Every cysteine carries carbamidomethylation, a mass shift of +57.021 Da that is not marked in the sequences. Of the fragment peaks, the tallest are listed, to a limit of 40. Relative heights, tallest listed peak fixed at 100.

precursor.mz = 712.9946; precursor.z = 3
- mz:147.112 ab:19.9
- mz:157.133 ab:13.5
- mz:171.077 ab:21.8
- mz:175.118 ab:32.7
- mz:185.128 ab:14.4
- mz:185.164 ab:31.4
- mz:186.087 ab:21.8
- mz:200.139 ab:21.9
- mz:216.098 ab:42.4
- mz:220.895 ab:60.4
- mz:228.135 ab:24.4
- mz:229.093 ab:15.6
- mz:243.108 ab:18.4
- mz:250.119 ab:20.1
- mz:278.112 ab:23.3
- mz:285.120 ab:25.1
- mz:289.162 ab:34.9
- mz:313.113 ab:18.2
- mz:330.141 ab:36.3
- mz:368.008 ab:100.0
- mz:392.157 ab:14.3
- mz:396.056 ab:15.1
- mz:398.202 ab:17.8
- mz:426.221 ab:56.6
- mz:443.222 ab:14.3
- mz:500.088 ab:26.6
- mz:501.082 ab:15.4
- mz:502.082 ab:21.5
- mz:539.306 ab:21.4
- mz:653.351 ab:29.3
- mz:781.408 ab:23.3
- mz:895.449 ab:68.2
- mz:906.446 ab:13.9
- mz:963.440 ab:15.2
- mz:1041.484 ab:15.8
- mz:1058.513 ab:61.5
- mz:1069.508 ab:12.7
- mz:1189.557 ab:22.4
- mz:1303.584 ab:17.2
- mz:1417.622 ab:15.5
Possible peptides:
1. SGANINYNNMYNQNIHNR - 99%
Formula: C88H133N31O30S | Precursor mass error: +3.0 ppm | Bond coverage: 13 of 17 | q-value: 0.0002 | Taxon: Plasmodium falciparum | Measured neutral mass: 2135.962 Da
Fragment assignments: y1+ = 175.118, AN internal = 186.087, NI-CO internal = 200.139, b3+ = 216.098, NI internal = 228.135, NN internal = 229.093, NQ internal = 243.108, NY-CO internal = 250.119, NY internal = 278.112, y2+ = 289.162, b4-NH3+ = 313.113, b4+ = 330.141, NYN internal = 392.157, y3+ = 426.221, b5+ = 443.222, y4+ = 539.306, y5+ = 653.351, y6+ = 781.408, y7+ = 895.449, y8-NH3+ = 1041.484, y8+ = 1058.513, y9+ = 1189.557, y10+ = 1303.584

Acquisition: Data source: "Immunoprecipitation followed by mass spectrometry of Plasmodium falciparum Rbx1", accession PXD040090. Sample: Plasmodium falciparum 3D7. The digestion used trypsin. The mass spectrometer used was Q Exactive HF, with HCD as the fragmentation method.